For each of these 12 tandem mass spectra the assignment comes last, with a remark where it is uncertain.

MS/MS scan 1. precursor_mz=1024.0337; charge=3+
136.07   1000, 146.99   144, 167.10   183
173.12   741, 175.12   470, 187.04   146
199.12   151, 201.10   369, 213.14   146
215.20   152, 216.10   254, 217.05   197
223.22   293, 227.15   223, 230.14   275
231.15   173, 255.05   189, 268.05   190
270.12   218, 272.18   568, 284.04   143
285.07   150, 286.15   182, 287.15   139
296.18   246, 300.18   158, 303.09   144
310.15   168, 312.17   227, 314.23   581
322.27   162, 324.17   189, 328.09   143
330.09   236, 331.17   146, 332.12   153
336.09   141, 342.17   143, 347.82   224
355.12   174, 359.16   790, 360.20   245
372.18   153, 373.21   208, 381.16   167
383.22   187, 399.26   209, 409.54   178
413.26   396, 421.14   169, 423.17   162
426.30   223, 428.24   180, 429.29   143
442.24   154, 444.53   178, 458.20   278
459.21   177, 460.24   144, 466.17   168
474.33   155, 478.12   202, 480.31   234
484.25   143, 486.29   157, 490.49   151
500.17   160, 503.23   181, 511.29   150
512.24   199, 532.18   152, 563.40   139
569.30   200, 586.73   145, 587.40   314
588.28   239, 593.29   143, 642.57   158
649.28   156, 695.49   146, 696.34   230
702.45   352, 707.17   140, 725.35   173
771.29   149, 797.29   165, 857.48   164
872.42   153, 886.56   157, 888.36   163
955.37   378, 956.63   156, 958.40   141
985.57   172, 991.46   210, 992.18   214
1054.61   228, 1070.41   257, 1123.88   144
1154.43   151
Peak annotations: none made
Candidates: unidentified

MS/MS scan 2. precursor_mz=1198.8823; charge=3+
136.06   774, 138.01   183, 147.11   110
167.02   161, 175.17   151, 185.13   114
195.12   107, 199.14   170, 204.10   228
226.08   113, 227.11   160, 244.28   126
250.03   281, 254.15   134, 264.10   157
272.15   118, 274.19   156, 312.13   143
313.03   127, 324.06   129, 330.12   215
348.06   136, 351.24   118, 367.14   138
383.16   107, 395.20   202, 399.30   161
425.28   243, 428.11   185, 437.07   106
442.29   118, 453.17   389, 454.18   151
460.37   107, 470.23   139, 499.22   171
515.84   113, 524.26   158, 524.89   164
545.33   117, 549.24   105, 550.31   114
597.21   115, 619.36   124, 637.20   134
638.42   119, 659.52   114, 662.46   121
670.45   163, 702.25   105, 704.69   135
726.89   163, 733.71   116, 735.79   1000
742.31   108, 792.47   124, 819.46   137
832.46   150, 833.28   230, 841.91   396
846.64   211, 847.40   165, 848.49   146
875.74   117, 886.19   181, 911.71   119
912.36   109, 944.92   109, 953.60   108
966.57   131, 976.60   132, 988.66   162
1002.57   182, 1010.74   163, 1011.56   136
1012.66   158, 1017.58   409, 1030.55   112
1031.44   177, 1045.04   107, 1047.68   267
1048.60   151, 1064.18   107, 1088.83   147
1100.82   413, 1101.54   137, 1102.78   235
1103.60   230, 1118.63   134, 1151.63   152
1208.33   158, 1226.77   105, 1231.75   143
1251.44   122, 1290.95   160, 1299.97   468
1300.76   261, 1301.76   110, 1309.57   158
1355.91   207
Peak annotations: none made
Candidates: unidentified

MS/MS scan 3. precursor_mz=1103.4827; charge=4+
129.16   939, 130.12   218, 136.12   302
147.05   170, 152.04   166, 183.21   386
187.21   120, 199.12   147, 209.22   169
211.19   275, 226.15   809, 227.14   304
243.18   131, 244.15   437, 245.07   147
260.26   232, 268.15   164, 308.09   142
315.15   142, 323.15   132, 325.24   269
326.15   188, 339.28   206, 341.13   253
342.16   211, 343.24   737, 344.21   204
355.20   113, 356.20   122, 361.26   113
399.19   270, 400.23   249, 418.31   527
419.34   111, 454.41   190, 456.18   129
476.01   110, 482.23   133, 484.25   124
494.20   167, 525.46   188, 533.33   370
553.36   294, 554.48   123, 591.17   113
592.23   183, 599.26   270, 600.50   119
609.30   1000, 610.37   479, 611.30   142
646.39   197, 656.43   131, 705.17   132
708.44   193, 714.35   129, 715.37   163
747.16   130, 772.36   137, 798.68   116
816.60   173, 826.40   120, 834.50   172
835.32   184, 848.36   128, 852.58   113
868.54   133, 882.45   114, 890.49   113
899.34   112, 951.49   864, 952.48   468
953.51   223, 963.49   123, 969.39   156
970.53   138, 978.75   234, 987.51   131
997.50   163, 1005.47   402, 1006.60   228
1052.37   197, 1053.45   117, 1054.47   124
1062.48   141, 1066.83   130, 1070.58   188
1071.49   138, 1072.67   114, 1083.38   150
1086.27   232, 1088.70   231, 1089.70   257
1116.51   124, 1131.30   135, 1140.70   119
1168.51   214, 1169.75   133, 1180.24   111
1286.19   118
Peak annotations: 147.05: y1 +K; 260.26: y2 +I; 361.26: y3 +T; 418.31: y4 +G; 533.33: y5 +D; 646.39: y6 +L; 834.50: y8 +TS; 244.15: b2 +KD; 343.24: b3 +V; 553.36: b5 +PL; 951.49: b9; 129.16: y1-18; 243.18: y2-17; 1168.51: y11-18; 226.15: b2-18; 325.24: b3-18; 136.12: immonium Y; 419.34: y4 isotope; 554.48: b5 isotope; 952.48: b9 isotope
Candidates:
  KDVPLGPEDPKEEDGS(+79.97)FDYSDEDNKPLQGS(+79.97)QTSLDGTIK (0.25)
  KDVPLGPEDPKEEDGSFDYS(+79.97)DEDNKPLQGS(+79.97)QTSLDGTIK (0.20)
  KDVPLGPEDPKEEDGS(+79.97)FDYSDEDNKPLQGSQTS(+79.97)LDGTIK (0.10)
  KDVPLGPEDPKEEDGSFDYSDEDNKPLQGS(+79.97)QTS(+79.97)LDGTIK (0.10)
  something unlisted (0.35)

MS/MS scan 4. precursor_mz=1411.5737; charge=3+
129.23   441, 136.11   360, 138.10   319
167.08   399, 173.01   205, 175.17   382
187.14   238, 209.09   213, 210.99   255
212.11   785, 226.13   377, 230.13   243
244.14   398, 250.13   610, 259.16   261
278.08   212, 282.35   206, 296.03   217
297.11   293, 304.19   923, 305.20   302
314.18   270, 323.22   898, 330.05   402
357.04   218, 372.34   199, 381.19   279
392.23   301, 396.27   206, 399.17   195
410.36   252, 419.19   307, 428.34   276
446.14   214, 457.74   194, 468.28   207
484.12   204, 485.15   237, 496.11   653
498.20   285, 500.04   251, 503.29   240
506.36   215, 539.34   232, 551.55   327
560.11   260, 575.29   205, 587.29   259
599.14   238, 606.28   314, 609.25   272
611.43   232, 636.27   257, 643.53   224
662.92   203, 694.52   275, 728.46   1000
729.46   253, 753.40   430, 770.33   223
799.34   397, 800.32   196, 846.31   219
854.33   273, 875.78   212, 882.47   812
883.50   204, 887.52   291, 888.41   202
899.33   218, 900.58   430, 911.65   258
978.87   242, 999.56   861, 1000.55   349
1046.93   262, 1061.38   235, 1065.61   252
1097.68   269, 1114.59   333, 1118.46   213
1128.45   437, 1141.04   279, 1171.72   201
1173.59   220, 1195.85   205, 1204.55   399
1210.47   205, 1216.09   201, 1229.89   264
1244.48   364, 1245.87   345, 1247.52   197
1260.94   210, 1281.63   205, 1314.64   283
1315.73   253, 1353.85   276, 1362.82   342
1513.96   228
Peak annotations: none made
Candidates: no confident match

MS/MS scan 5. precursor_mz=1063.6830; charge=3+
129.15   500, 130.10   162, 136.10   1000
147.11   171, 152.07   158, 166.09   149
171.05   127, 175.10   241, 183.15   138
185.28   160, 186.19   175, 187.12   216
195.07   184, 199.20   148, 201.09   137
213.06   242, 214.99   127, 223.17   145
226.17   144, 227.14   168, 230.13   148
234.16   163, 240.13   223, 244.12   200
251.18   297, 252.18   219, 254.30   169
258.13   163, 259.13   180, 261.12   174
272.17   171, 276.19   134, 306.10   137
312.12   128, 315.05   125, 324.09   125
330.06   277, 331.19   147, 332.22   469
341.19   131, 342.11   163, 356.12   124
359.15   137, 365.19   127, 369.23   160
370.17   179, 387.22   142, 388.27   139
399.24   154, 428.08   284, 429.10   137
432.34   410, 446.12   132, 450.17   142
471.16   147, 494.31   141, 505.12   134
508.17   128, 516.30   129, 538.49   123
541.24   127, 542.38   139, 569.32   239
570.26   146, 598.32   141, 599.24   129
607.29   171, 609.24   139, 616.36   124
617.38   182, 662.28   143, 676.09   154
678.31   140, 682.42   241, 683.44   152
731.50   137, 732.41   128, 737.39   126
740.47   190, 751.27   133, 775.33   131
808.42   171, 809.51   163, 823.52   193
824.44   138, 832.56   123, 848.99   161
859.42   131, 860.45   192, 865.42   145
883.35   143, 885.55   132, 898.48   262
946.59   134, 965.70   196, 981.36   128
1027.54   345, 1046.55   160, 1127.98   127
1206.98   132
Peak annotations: 175.10: y1 +R; 432.34: y4 +GSL; 569.32: y5 +H; 682.42: y6 +L; 898.48: y8 +TD; 1027.54: y9 +E; 251.18: b2 +LH; 365.19: b3 +N; 183.15: b3^2+; 494.31: b4 +E; 808.42: b7 +NAE; 662.28: b6-17; 223.17: a2
Candidates:
  LHNENAEMDS(+79.97)DSS(+79.97)S(+79.97)S(+79.97)GT(+79.97)ETDLHGSLR (0.25)
  LHNENAEMDSDS(+79.97)S(+79.97)S(+79.97)S(+79.97)GT(+79.97)ETDLHGSLR (0.25)
  LHNENAEMDS(+79.97)DS(+79.97)SS(+79.97)S(+79.97)GT(+79.97)ETDLHGSLR (0.15)
  LHNENAEMDS(+79.97)DS(+79.97)S(+79.97)S(+79.97)S(+79.97)GTETDLHGSLR (0.10)
  something unlisted (0.25)

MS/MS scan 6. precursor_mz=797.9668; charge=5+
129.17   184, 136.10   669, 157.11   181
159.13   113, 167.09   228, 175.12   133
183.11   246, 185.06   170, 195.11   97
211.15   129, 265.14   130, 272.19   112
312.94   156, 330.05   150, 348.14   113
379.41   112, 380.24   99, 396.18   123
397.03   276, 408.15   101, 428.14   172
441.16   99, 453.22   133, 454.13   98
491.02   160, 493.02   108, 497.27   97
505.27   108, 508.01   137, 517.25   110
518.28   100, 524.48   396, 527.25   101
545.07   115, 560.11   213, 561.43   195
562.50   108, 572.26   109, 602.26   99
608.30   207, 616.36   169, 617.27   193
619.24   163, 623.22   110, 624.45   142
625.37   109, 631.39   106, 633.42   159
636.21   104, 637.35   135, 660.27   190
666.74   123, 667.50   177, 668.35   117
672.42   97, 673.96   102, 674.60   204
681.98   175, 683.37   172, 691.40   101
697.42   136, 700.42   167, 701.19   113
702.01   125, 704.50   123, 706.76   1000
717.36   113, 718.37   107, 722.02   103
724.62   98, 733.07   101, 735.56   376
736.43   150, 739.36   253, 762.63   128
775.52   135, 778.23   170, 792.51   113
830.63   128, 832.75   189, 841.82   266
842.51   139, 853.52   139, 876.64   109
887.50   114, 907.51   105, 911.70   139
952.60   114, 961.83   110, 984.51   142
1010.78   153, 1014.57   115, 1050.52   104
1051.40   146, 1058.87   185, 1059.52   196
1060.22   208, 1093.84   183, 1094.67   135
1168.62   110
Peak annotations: none made
Candidates: no peptide assigned

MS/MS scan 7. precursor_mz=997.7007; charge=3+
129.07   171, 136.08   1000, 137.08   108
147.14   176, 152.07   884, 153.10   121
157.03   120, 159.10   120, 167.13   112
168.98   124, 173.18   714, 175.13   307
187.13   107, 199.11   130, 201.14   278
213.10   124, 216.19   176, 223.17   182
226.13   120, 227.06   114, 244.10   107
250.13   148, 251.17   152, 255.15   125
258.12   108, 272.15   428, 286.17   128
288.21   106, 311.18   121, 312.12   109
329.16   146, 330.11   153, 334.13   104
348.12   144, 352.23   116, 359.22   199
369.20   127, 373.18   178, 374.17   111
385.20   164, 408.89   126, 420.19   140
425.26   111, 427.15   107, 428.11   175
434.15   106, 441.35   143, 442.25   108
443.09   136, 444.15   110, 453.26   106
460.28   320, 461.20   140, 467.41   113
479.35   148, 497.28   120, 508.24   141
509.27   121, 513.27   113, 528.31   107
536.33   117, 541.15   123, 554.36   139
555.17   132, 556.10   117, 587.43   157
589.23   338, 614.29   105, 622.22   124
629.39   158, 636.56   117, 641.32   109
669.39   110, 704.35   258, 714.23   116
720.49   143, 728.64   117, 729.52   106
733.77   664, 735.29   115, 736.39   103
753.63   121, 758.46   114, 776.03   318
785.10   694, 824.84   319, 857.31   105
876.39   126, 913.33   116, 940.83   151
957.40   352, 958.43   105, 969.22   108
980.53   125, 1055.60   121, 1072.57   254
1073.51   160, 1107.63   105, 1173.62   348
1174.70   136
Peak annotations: none made
Candidates: none found

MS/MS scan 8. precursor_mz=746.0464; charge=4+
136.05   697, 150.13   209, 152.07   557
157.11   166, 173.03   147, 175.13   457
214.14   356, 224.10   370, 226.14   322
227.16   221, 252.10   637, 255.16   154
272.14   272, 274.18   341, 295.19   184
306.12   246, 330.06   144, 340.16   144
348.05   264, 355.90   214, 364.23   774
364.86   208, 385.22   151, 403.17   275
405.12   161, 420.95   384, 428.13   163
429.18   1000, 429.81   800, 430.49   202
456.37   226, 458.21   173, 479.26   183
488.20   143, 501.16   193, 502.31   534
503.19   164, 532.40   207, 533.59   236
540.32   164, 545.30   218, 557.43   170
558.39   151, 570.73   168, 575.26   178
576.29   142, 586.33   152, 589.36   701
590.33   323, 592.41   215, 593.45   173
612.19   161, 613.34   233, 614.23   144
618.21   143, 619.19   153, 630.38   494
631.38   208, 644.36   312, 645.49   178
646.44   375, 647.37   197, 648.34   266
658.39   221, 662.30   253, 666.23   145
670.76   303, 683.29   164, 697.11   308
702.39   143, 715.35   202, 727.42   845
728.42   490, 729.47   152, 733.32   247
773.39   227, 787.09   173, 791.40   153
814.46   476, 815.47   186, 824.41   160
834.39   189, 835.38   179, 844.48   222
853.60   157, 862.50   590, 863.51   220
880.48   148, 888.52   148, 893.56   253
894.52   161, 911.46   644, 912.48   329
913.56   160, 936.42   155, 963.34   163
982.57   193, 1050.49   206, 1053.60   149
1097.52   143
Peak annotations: 175.13: y1 +R; 274.18: y2 +V; 403.17: y3 +E; 502.31: y4 +V; 630.38: y5 +Q; 727.42: y6 +P; 364.23: y6^2+; 814.46: y7 +S; 911.46: y8 +P; 456.37: y8^2+; 982.57: y9 +A; 1053.60: y10 +A; 488.20: b4; 575.26: b5 +S; 646.44: b6 +A; 733.32: b7 +S; 862.50: b8 +E; 963.34: b9 +T; 1050.49: b10 +S; 157.11: y1-18; 385.22: y3-18; 613.34: y5-17; 226.14: b2-18; 715.35: b7-18; 834.39: a8; 503.19: y4 isotope; 631.38: y5 isotope; 647.37: b6 isotope; 728.42: y6 isotope; 815.47: y7 isotope; 863.51: b8 isotope; 912.48: y8 isotope
Candidates:
  SRDESASETST(+79.97)PS(+79.97)EHS(+79.97)AAPSPQVEVR (0.35)
  SRDESASETS(+79.97)T(+79.97)PS(+79.97)EHSAAPSPQVEVR (0.20)
  SRDESASETS(+79.97)T(+79.97)PSEHS(+79.97)AAPSPQVEVR (0.20)
  SRDESASETS(+79.97)TPS(+79.97)EHS(+79.97)AAPSPQVEVR (0.05)
  something unlisted (0.20)

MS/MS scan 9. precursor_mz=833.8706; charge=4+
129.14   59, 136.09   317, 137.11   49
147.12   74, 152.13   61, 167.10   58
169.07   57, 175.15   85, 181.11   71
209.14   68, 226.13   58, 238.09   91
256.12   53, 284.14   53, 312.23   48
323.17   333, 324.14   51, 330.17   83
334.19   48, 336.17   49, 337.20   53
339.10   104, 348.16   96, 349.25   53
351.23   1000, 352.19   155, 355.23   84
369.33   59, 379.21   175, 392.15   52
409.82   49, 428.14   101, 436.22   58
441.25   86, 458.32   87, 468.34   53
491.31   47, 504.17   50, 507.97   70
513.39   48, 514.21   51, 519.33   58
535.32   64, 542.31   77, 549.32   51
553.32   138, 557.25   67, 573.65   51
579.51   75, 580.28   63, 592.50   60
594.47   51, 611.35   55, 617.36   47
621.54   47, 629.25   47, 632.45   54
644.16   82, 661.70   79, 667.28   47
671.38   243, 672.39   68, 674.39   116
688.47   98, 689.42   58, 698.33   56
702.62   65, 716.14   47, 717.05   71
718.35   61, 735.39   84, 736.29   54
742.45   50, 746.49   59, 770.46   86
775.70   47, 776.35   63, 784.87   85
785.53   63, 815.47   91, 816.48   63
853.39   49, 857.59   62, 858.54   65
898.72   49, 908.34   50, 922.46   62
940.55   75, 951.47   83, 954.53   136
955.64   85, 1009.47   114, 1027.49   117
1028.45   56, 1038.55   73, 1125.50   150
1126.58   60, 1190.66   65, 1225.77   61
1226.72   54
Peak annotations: none made
Candidates: no confident match

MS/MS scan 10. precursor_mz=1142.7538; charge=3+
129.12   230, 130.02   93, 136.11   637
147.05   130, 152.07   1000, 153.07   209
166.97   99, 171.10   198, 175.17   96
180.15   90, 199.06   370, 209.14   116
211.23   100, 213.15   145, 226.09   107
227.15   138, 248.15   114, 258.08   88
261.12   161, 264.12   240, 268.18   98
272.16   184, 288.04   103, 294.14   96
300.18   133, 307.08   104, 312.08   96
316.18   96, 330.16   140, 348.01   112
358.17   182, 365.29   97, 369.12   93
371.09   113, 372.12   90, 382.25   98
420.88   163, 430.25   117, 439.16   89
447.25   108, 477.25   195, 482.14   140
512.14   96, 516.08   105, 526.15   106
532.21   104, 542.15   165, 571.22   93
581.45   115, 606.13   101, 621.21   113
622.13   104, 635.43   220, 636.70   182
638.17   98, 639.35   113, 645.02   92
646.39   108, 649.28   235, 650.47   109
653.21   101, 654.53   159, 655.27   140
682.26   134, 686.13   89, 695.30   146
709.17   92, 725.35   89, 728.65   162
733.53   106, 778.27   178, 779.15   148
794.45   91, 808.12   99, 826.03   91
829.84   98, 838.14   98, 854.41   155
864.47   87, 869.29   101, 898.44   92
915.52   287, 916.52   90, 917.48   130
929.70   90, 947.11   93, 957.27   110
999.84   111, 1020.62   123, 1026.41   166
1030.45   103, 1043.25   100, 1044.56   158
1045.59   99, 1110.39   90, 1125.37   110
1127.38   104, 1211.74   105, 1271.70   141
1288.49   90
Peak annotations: none made
Candidates: unidentified

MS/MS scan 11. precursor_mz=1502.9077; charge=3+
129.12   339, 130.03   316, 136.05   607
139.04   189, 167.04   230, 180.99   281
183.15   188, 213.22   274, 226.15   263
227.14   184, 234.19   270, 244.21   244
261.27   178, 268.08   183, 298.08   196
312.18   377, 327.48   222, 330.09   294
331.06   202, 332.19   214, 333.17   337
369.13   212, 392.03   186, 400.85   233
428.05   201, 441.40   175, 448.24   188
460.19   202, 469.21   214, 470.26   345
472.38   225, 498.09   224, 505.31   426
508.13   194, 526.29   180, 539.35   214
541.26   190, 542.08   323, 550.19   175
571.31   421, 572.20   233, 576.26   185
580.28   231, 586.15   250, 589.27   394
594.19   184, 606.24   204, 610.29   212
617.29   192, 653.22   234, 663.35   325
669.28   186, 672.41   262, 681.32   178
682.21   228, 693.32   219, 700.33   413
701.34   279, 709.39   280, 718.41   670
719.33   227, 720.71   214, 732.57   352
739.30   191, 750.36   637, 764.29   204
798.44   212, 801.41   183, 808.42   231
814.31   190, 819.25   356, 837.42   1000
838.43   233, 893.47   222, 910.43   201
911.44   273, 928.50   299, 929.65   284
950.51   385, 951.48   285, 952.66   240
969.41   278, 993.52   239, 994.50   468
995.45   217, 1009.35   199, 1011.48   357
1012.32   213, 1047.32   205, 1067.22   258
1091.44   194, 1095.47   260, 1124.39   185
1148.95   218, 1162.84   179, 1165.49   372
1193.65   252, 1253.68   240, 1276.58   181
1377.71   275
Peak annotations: none made
Candidates: none found

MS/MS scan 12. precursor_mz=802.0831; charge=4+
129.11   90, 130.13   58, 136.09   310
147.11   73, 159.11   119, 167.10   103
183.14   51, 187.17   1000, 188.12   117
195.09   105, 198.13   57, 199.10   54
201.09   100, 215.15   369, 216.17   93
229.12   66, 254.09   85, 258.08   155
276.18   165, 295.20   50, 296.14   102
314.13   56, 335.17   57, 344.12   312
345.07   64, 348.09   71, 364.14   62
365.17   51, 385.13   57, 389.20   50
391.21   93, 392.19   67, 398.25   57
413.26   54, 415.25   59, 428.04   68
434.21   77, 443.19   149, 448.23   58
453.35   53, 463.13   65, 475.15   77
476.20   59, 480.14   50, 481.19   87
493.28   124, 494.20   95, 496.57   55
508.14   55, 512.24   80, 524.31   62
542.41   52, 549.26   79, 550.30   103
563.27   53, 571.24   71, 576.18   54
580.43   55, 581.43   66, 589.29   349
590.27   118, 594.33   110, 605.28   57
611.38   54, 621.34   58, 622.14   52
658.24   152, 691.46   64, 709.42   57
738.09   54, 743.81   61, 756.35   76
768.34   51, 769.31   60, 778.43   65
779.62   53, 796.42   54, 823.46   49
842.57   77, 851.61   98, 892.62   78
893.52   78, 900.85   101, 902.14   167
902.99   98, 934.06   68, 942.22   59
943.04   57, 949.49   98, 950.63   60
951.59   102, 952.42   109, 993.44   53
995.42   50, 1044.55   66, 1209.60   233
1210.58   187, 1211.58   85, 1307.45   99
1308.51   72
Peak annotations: 147.11: y1 +K; 276.18: y2 +E; 391.21: y3 +D; 589.29: y5 +PT; 756.35: y6 +S(+79.97); 1307.45: y10; 215.15: b2 +TL; 344.12: b3 +E; 443.19: b4 +V; 542.41: b5 +V; 709.42: b6 +S(+79.97); 893.52: b8 +PS; 129.11: y1-18; 258.08: y2-18; 571.24: y5-18; 658.24: y6-98; 1209.60: y10-98; 605.28: y10-98^2+; 611.38: b6-98; 187.17: a2; 900.85: b18-98^2+ or y16-98^2+; 136.09: immonium Y; 590.27: y5 isotope; 1210.58: y10-98 isotope
Candidates:
  TLEVVS(+79.97)PSQSVTGS(+79.97)AGHTPYYQS(+79.97)PTDEK (0.65)
  TLEVVSPS(+79.97)QSVTGSAGHT(+79.97)PYYQS(+79.97)PTDEK (0.10)
  TLEVVSPS(+79.97)QSVTGS(+79.97)AGHTPYYQS(+79.97)PTDEK (0.10)
  TLEVVSPSQS(+79.97)VTGS(+79.97)AGHTPYYQS(+79.97)PTDEK (0.10)

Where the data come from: Sample origin: Mus musculus. The mass spectrometer used for acquisition was Orbitrap Fusion Lumos. Fragment masses are of low resolution, good to about 0.5 m/z.